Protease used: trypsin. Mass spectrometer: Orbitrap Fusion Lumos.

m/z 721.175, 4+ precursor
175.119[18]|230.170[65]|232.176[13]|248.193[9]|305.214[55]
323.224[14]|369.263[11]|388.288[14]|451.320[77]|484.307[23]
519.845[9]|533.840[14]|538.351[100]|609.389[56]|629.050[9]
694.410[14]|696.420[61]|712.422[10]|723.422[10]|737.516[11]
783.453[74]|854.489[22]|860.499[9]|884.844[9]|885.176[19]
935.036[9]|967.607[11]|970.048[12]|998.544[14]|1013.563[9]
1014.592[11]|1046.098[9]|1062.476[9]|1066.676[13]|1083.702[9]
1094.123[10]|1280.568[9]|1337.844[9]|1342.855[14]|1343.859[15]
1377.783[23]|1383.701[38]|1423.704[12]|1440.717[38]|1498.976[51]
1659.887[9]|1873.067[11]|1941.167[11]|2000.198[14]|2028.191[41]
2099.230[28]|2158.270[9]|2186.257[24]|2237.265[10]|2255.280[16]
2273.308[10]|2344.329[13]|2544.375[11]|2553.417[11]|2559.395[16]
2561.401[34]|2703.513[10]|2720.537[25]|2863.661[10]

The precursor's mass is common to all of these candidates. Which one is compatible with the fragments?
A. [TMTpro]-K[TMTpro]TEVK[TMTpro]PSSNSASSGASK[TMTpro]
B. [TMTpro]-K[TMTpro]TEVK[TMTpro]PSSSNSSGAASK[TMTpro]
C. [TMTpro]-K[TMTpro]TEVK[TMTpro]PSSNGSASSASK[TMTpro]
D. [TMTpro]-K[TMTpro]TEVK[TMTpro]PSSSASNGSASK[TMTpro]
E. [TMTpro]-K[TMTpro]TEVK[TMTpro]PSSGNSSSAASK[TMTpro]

Candidate C: [TMTpro]-K[TMTpro]TEVK[TMTpro]PSSNGSASSASK[TMTpro]. The matched b and y ions number 14 for A, 13 for B, 22 for C, 15 for D and 17 for E.

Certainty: secure, 99%
Peak identities:
451.32	y1
538.35	y2
609.39	y3
696.42	y4
783.45	y5
854.49	y6
998.54	y8
1383.70	y12
737.52	b1
369.26	b1++
967.61	b3
484.31	b3++
1066.68	b4
533.84	b4++
1498.98	b5
1941.17	b10
2028.19	b11
1014.59	b11++
2099.23	b12
2186.26	b13
2273.31	b14
2344.33	b15
1013.56	y15-H2O++
2255.28	b14-H2O
2000.20	a11
2158.27	a13
305.21	tag ion